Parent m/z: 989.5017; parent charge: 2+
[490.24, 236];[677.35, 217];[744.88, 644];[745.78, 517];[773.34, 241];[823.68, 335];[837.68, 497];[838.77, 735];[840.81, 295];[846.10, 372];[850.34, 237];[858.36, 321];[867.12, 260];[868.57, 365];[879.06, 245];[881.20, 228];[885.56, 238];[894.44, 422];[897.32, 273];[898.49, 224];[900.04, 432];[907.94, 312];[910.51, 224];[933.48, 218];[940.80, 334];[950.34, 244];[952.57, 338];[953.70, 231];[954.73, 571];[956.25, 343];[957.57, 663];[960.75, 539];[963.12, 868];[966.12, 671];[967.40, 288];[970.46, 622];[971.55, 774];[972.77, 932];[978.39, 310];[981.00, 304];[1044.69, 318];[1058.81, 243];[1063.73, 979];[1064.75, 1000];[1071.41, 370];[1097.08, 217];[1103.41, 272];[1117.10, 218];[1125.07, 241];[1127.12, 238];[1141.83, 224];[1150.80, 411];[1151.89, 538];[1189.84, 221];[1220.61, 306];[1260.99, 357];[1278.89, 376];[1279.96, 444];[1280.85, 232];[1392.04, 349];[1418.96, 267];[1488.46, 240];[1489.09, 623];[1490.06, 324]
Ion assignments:
  837.68 y7
  1063.73 y9
  1150.80 y10
  1278.89 y11
  1392.04 y12
  1489.09 y13
  1141.83 b10
  1490.06 y13 isotope
Match: VFNEPIQSPEPTYTSIR (prob. 0.90)
Mods: none
Calculated mass: 1976.9844 Da
Precursor mass error: +2.3 ppm
Share of listed intensity explained: 15%
Bonds covered: 6 of 16
Order not fixed by the main ion series: V1-E4, P9-E10, P11-R17

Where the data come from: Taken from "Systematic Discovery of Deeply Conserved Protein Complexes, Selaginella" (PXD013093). In terms of species, the sample is from Selaginella moellendorffii. Conditions of this sample: run type: fraction series; material: green tissue; extract: native protein extract, size exclusion chromatography; fraction: SEC fraction 03. Protease used: trypsin. Instrument: Orbitrap Fusion Lumos. Fragment tolerance: 0.5 m/z.